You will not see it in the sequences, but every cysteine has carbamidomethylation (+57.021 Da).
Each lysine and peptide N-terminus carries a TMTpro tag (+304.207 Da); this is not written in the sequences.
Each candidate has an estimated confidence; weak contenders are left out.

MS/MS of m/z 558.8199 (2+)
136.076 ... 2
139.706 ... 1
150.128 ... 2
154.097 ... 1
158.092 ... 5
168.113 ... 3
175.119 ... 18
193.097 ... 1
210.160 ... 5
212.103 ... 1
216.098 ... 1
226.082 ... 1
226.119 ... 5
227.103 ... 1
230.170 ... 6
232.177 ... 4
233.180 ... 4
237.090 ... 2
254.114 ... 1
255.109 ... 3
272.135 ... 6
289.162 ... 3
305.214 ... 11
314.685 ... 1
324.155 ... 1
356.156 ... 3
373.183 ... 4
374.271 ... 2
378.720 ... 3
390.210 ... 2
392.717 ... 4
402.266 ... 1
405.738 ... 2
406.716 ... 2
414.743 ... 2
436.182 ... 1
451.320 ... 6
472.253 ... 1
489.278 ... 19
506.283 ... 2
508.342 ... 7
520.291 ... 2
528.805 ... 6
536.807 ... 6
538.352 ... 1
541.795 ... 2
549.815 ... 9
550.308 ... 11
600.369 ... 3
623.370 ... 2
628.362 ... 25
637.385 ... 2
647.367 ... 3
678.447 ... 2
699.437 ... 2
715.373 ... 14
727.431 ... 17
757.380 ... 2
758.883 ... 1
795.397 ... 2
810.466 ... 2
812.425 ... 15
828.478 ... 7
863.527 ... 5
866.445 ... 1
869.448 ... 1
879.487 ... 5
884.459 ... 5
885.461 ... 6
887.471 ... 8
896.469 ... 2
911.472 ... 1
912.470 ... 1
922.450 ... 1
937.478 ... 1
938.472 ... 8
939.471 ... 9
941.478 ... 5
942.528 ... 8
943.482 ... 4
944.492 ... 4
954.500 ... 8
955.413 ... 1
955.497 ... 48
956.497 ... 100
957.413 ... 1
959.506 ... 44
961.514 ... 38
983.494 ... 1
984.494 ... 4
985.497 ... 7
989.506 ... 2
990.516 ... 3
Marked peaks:
y1 +R: 175.12
y2 +N: 289.16
y3 +T: 390.21
y4 +V: 489.28
y6 +PE: 715.37
b1 +P: 402.27
b3 +PE: 628.36
b4 +V: 727.43
b5 +T: 828.48
b6 +N: 942.53
y1-NH3: 158.09
y2-NH3: 272.14
y3-NH3: 373.18
y4-NH3: 472.25
b5-H2O: 810.47
a1: 374.27
a3: 600.37
a4: 699.44
prec-H2O 2+: 549.82
prec-NH3 2+: 550.31
tag ion: 305.21
Possible peptides: {"PPEVTNR": "95%"}
PTMs: only the fixed ones
Formula: C42[13C]7H82N12[15N]2O15
Monoisotopic mass: 1115.6260 Da
Error: -0.6 ppm
Explained intensity: 28%
Bonds covered: 5 of 6
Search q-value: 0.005
Protein: Coatomer subunit epsilon (Cope, O89079)
Taxon: Mus musculus
Precursor neutral mass: 1115.625 Da
Order taken from the database: P2-E3

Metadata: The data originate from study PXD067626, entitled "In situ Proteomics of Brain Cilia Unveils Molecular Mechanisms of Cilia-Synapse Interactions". This sample is of Mus musculus origin. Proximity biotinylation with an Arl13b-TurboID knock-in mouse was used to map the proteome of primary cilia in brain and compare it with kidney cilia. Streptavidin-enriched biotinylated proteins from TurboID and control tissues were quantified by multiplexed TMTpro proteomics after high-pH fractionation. Experimental condition: extract: streptavidin-enriched biotinylated proteins; fraction: fraction 3. Proteins were proteolysed with trypsin. Fragmentation: HCD.